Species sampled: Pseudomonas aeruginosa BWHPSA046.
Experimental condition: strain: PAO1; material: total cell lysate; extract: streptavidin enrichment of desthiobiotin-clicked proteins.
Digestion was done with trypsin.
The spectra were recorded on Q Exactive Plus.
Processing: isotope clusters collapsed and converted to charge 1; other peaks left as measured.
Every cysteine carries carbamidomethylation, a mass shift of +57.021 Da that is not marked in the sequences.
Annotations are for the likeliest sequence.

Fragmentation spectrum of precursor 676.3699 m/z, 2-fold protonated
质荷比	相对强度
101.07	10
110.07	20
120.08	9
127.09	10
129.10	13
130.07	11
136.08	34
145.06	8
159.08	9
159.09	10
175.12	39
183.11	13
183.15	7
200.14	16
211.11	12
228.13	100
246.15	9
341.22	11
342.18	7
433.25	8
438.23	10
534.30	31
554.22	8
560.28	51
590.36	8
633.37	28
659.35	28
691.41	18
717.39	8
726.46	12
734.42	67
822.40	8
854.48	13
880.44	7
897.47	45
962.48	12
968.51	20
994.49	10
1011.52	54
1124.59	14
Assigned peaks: y1 = 175.12; y3 = 433.25; y4 = 534.30; y5 = 633.37; y6 = 734.42; y7 = 897.47; y8 = 1011.52; b2 = 228.13; b3 = 341.22; y6-17 = 717.39; y7-17 = 880.44; y8-17 = 994.49; b2-17 = 211.11; b4-17 = 438.23; a2 = 200.14; internal NLN = 342.18; Imm-Y = 136.08
Call: LNLNYTVTSK(+43.01)R
P(correct): 90%
Could also be: -
Calculated mass: 1350.7256 Da
Intensity explained: 60%
Backbone bonds with an ion: 8 of 10
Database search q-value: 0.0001
Protein match: Glutamine--tRNA ligase (glnS, Q9I2U8)
Protein positions: 263-273
Organism: Pseudomonas aeruginosa
Residues the ladder does not order: L1-N2, S9-K10